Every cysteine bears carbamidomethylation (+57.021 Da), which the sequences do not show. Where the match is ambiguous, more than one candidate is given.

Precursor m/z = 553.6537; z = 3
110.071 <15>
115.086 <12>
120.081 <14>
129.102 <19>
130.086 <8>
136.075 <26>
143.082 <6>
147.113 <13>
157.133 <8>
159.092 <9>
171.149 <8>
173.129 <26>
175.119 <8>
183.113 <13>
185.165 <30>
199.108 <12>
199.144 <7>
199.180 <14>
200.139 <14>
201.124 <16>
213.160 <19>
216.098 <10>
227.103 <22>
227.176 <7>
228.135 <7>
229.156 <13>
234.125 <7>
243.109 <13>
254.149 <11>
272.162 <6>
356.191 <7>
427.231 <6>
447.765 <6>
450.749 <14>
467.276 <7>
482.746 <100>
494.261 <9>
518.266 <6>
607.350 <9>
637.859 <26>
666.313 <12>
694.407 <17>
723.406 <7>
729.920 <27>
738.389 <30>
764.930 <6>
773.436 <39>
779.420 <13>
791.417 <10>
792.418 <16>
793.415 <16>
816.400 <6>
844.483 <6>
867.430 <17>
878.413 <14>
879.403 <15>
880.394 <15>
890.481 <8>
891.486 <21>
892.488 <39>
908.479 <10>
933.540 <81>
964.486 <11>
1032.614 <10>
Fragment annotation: 147.113 = y1; 723.406 = y5; 933.540 = y7; 467.276 = y7++; 1032.614 = y8; 637.859 = y10++; 694.407 = y11++; 729.920 = y12++; 773.436 = y13++; 201.124 = b2; 272.162 = b3; 129.102 = y1-H2O; 130.086 = y1-NH3; 764.930 = y13-NH3++; 183.113 = b2-H2O; 254.149 = b3-H2O; 173.129 = a2; 356.191 = internal-INQ; 427.231 = internal-AINQ; 110.071 = H immonium; 159.092 = W immonium
Putative peptide: LSAINQVPLHRPWK
Confidence in the match: very strong
Modified residues: none
Elemental formula: C77H123N23O18
Calculated mass: 1657.9416 Da
Precursor mass error: -1.4 ppm
Bonds covered: 8 of 13
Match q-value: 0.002

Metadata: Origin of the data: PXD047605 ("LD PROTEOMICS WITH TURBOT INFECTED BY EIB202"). Organism(s): Scophthalmus maximus. Sample details: material: liver lipid droplets; time: 48 hours post-injection; treatment: PBS injection (control). Cleaved with trypsin. Tandem mass spectra were obtained on Q Exactive HF by means of HCD fragmentation.